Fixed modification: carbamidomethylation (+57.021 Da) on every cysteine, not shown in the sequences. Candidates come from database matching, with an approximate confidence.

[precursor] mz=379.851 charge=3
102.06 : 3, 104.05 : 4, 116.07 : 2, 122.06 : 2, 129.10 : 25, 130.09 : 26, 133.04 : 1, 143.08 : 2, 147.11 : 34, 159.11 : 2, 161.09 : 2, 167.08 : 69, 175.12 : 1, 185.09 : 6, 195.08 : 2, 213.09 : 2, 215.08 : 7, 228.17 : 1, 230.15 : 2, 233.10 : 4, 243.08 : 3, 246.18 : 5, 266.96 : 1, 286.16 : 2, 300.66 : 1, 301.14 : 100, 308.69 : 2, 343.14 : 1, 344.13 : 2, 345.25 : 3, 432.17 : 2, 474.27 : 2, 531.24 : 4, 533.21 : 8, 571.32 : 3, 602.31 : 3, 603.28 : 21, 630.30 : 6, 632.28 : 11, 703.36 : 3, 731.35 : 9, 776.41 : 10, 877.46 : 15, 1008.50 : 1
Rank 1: EMTCRDVVK (high)
Modified residues: only the fixed ones
Molecular formula: C45H80N14O16S2
Explained intensity: 37%
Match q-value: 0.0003
Protein's organism: Mus musculus
Residues the ladder does not order: R5-D6
Peak identities: 147.11 is y1; 246.18 is y2; 345.25 is y3; 308.69 is y5(2+); 776.41 is y6; 877.46 is y7; 1008.50 is y8; 129.10 is y1-18; 130.09 is y1-17; 228.17 is y2-18; 243.08 is b2-18; 344.13 is b3-18; 102.06 is a1; 233.10 is a2; 432.17 is internal-CRD; 531.24 is internal-CRDV; 533.21 is internal-TCRD; 104.05 is M immonium; 133.04 is C(cam) immonium

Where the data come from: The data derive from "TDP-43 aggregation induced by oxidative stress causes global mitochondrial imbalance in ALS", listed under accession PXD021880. The analysed material came from Mus musculus. Cleaved with trypsin. Recorded on Q Exactive HF. Note that fragments of known charge are reported as if singly charged.